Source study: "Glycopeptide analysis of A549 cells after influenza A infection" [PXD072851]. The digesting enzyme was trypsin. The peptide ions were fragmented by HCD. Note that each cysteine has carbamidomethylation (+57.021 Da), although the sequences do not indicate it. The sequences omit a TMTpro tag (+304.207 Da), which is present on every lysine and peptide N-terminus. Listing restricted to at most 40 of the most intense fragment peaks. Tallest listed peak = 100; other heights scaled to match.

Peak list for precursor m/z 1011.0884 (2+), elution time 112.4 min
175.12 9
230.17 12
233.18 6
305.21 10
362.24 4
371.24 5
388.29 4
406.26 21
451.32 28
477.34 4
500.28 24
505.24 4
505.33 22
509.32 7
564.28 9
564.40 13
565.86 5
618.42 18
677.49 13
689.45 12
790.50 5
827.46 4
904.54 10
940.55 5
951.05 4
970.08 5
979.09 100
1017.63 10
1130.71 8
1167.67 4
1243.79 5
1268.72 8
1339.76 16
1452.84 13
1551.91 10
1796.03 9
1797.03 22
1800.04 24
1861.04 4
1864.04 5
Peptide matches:
1) TVIATNILLVDEIM(+15.99)R | 0.99
PTMs: oxidation on M14
Molecular formula: C83[13C]7H158N20[15N]2O27S
Calculated mass: 2020.1563 Da
Precursor mass error: +2.9 ppm
Cleavages seen: 11 of 14
Measured neutral mass: 2020.162 Da
Residues whose order the peaks leave open: V10-D11, E12-M14
Fragment assignments: 175.12 y1 | 305.21 whole tag | 371.24 y3-CH4SO | 406.26 b1 | 477.34 a2 | 500.28 y4-CH4SO | 505.33 b2 | 564.28 y4 | 618.42 b3 | 689.45 b4 | 790.50 b5 | 827.46 y7-CH4SO | 904.54 b6 | 940.55 y8-CH4SO | 979.09 precursor-CH4SO 2+ | 1017.63 b7 | 1130.71 b8 | 1167.67 y10-CH4SO | 1243.79 b9 | 1268.72 y11-CH4SO | 1339.76 y12-CH4SO | 1452.84 y13-CH4SO | 1551.91 y14-CH4SO